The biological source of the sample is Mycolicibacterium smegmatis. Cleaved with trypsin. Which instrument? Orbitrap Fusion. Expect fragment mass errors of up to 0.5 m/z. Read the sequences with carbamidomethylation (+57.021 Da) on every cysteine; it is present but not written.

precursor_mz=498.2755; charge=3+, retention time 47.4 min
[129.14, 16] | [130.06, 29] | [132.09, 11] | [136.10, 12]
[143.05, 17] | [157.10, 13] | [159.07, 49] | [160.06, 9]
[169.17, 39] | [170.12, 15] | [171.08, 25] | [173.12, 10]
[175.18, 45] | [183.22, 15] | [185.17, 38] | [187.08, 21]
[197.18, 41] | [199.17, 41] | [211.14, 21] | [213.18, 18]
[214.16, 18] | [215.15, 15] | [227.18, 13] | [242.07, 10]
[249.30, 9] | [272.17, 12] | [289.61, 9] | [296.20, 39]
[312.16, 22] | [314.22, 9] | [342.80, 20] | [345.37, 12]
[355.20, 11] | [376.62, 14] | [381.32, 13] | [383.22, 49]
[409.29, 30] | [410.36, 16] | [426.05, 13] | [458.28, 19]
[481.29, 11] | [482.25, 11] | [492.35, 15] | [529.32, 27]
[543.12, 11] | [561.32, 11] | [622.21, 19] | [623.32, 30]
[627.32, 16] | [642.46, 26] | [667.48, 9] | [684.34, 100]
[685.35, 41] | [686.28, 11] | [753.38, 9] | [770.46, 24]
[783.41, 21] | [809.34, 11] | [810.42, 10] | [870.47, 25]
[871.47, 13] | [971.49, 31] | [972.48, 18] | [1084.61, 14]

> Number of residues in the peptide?
A total of 14 residues.

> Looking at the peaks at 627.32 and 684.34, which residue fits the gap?
With a residue mass of 57.02, glycine (G) matches the gap of 57.02.

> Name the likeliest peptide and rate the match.
* LPVVITSVGEDAHR [secure]

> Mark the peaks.
175.18 is y1; 312.16 is y2; 383.22 is y3; 627.32 is y5; 314.22 is y5(2+); 684.34 is y6; 342.80 is y6(2+); 783.41 is y7; 870.47 is y8; 971.49 is y9; 1084.61 is y10; 543.12 is y10(2+); 211.14 is b2; 409.29 is b4; 623.32 is b6; 381.32 is a4; 492.35 is precursor-H2O(3+); 685.35 is y6+i; 871.47 is y8+i; 972.48 is y9+i

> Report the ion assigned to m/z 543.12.
m/z 543.12 is labelled y10(2+), which refers to the last 10 residues (ITSVGEDAHR), charge 2+.

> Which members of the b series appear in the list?
b2, b4 and b6.

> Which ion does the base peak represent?
For m/z 684.34, the assignment is y6: the last 6 residues (GEDAHR), charge 1+.

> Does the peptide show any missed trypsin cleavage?
The peptide contains none.